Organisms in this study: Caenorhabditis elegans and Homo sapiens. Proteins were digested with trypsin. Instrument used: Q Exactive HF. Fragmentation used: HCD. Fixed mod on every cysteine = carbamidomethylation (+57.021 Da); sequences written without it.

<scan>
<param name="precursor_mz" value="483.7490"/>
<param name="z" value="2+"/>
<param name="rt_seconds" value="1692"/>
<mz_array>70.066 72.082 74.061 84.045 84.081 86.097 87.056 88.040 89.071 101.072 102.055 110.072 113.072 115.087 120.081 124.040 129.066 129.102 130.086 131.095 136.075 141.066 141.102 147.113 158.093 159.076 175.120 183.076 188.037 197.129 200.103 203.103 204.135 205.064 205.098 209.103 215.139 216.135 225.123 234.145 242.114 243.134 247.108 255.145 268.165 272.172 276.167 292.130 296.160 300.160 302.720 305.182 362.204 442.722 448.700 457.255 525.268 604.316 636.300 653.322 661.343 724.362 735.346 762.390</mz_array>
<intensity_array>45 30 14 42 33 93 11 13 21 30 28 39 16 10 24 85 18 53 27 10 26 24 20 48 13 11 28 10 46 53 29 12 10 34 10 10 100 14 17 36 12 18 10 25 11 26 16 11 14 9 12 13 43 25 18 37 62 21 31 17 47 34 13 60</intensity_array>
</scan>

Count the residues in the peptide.
9 residues long.

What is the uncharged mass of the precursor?
965.483 Da, i.e. (m/z − 1.00728) × 2.

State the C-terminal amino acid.
Lysine (K).

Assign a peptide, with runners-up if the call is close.
ELAQYGASK
Estimated probability: 99%
Next best: none

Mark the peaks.
84.05,E-H2O immonium
84.08,K-NH3 immonium
86.10,L/I immonium
101.07,Q immonium
102.06,a1
129.10,y1-H2O
130.09,y1-NH3
136.08,Y immonium
147.11,y1
215.14,a2
216.14,y2-H2O
225.12,b2-H2O
234.15,y2
243.13,b2
292.13,internal YGA
296.16,b3-H2O
305.18,y3
362.20,y4
525.27,y5
636.30,y6-NH3
653.32,y6
724.36,y7

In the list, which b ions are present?
b2.

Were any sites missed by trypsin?
None present.

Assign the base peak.
The annotation at m/z 215.139 is a2, which stands for the first 2 residues (EL), charge 1+, minus CO.